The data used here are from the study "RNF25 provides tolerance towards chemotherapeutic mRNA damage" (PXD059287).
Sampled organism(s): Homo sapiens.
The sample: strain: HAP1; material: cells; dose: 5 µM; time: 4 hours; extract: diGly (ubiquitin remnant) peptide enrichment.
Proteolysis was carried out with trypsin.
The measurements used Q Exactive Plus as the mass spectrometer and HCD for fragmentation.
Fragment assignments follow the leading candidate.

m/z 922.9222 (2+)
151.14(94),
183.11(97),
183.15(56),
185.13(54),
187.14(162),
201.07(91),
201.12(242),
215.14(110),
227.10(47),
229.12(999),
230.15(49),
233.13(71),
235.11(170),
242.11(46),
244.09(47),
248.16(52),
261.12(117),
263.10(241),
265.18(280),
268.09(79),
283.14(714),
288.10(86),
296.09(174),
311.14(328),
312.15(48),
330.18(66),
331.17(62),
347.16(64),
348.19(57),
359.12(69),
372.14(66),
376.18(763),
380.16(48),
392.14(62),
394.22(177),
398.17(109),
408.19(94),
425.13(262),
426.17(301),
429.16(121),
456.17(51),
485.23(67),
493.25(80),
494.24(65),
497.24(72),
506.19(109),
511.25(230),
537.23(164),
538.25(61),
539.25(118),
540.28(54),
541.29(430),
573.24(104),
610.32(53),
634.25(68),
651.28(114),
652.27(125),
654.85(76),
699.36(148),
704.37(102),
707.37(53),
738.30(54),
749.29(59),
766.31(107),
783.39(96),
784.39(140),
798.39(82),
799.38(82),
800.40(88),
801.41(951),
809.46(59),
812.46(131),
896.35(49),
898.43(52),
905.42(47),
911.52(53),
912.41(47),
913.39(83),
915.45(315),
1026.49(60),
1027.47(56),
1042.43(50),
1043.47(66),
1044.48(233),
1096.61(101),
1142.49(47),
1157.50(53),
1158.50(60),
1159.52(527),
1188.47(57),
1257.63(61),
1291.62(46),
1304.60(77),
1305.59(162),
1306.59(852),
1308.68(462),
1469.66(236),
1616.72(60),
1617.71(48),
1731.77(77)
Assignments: 151.14 is y1 | 265.18 is y2 | 394.22 is y3 | 541.29 is y4 | 801.41 is y6 | 915.45 is y7 | 1159.52 is y9 | 1306.59 is y10 | 1469.66 is y11 | 1616.72 is y12 | 1731.77 is y13 | 229.12 is b2 | 376.18 is b3 | 539.25 is b4 | 248.16 is y2-NH3 | 898.43 is y7-NH3 | 1026.49 is y8-H2O | 1027.47 is y8-NH3 | 1142.49 is y9-NH3 | 201.12 is a2 | 348.19 is a3 | 511.25 is a4 | 233.13 is PY-CO internal | 235.11 is DF-CO internal | 244.09 is EN internal | 261.12 is PY internal | 263.10 is DF internal | 283.14 is FY-CO internal | 311.14 is FY internal | 359.12 is DEN internal | 408.19 is PYF internal | 426.17 is DFY internal | 456.17 is DENP internal | 506.19 is FDEN internal | 537.23 is PYFE internal | 573.24 is DFYF internal | 651.28 is PYFEN internal
Peptide: IDFYFDENPYFENK(+4)
Match confidence: very high, 99%
Molecular formula: C88H109[2H]4N17O27 | Precursor error: +3.0 ppm | Cleavages seen: 11 of 13 | Measured neutral mass: 1843.830 Da | Residues whose order the peaks leave open: D6-E7, P9-Y10